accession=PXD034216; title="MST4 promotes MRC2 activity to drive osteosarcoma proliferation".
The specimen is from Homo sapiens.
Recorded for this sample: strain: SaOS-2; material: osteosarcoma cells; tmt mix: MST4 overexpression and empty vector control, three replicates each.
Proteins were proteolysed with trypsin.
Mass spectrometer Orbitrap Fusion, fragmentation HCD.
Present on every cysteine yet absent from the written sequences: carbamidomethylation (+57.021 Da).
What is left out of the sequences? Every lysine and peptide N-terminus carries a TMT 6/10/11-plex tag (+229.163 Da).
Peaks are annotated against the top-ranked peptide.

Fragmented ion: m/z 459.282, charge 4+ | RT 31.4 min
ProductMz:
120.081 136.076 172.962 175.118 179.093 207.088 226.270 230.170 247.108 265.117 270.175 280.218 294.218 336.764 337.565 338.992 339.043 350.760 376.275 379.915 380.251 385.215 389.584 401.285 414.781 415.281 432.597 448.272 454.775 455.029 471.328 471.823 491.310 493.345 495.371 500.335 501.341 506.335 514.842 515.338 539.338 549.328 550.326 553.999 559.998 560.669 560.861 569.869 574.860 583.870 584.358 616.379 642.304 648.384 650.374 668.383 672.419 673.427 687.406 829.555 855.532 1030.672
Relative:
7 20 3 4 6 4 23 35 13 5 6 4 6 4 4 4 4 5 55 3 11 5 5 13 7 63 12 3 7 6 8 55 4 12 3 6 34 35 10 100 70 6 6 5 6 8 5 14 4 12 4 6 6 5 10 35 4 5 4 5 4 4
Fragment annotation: 376.275: y1 +K; 539.338: y2 +Y; 270.175: y2²⁺; 668.383: y3 +E; 294.218: b1²⁺ +K; 350.760: b2²⁺ +L; 829.555: b3 +E; 415.281: b3²⁺; 471.823: b4²⁺ +L; 515.338: b5²⁺ +S; 583.870: b6²⁺ +H; 389.584: b6³⁺; 648.384: b7²⁺ +E; 432.597: b7³⁺; 650.374: y3-H2O; 506.335: b5-H2O²⁺; 574.860: b6-H2O²⁺; 454.775: precursor-H2O⁴⁺; 455.029: precursor-NH3⁴⁺; 136.076: imm Y; 230.170: intact tag
Peptide call: KLELSHEYK
Confidence in the match: 0.99
Matched intensity: 65%
Protein match: Chromodomain-helicase-DNA-binding protein 8 (CHD8, Q9HCK8)
Location: 798-806